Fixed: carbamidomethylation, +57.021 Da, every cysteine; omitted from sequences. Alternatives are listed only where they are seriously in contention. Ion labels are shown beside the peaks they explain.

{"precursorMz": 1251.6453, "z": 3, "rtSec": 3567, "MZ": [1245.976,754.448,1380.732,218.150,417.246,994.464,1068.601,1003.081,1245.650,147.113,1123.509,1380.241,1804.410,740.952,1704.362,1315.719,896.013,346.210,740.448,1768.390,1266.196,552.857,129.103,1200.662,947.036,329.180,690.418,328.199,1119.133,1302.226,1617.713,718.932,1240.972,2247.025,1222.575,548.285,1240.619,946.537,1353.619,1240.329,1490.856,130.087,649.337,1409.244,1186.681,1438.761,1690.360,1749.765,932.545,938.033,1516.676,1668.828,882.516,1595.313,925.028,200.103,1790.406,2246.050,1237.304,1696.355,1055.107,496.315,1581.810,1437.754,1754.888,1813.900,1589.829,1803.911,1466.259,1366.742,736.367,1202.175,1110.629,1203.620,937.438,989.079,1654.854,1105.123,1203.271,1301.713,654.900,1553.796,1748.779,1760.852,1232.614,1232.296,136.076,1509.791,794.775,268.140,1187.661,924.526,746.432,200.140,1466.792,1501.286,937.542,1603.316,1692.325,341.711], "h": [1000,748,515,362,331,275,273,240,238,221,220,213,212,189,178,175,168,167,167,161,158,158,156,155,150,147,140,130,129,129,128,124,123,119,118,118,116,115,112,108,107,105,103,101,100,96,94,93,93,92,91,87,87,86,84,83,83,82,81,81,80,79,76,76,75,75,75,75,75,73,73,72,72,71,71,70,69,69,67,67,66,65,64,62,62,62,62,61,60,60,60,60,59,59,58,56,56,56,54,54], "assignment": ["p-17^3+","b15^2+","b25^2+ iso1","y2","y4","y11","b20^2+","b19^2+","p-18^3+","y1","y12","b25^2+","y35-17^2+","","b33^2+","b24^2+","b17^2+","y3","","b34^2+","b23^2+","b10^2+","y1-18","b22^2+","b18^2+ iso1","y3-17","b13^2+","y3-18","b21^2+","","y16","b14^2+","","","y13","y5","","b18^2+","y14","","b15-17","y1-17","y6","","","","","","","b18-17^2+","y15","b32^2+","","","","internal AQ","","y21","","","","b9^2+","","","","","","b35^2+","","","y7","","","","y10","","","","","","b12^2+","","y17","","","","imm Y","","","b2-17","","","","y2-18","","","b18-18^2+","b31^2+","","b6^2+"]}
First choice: QRLAGRVPLIGFAGAPWTLMTYMVEGGGSSTMAQAK, probability 99%
Molecular formula: C166H266N46O47S3; Theoretical neutral mass: 3751.9001 Da; Bonds covered: 24 of 35; Source protein: Uroporphyrinogen decarboxylase (UROD, P06132); Position in protein: 143-178; Protein's organism: Homo sapiens; Residues the ladder does not order: Q1-R6, V7-L9, G11-F12, P16-W17, G27-S29

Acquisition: The sample material stems from Homo sapiens. Cleaved with trypsin. Fragmented using HCD.